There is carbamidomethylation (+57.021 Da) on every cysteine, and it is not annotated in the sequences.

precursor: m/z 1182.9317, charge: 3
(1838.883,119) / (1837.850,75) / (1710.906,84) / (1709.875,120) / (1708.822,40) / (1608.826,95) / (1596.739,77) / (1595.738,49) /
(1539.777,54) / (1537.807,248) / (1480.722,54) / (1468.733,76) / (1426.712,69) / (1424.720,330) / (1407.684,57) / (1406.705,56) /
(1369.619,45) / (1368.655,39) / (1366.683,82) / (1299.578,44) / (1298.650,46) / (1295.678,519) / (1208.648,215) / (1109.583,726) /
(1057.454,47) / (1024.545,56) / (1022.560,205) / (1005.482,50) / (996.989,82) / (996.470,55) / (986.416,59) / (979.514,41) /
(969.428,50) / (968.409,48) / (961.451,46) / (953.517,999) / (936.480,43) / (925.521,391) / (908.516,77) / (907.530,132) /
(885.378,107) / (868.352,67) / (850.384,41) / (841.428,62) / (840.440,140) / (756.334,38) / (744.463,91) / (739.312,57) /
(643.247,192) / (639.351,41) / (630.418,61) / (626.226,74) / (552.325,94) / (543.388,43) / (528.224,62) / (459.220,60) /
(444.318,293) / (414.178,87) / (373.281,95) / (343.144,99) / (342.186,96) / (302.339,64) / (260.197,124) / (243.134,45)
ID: ANRPISSNIPMNANDLETALESVSDYNSVALLK
Confidence in the match: 0.99
Formula: C151H248N42O54S; Theoretical neutral mass: 3545.7672 Da; Share of listed intensity explained: 81%; Bond coverage: 24 of 32; Precursor neutral mass: 3545.773 Da; Residues whose order the peaks leave open: A1-R3, P4-I5, S7-N8, P10-A13, L32-K33
Identified fragments: y2 = 260.197 | y3 = 373.281 | y4 = 444.318 | y5 = 543.388 | y6 = 630.418 | y7 = 744.463 | y8 = 907.530 | y9 = 1022.560 | y10 = 1109.583 | y11 = 1208.648 | y12 = 1295.678 | y13 = 1424.720 | y14 = 1537.807 | y15 = 1608.826 | y16 = 1709.875 | b3 = 342.186 | b5 = 552.325 | b6 = 639.351 | b8 = 840.440 | b9 = 953.517 | b13 = 1366.683 | b14 = 1480.722 | b15 = 1595.738 | b16 = 1708.822 | b17 = 1837.850 | b19++ = 1005.482 | y13-H2O = 1406.705 | y13-NH3 = 1407.684 | b9-NH3 = 936.480 | b18-NH3++ = 961.451 | b19-H2O++ = 996.470 | b19-NH3++ = 996.989 | a9 = 925.521 | internal LE = 243.134 | internal PMN = 343.144 | internal PMNA = 414.178 | internal PMNAN = 528.224 | internal PMNAND = 643.247 | b15 M+1 = 1596.739

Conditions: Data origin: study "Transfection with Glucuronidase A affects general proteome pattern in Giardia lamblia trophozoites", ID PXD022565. organism=Giardia duodenalis assemblage B. The sample: strain: WBC6; material: trophozoites; genotype: wild type (untransfected); medium: modified TYI-S-33. The proteins had been digested by trypsin. The instrument was Q Exactive HF, and the fragmentation method was HCD.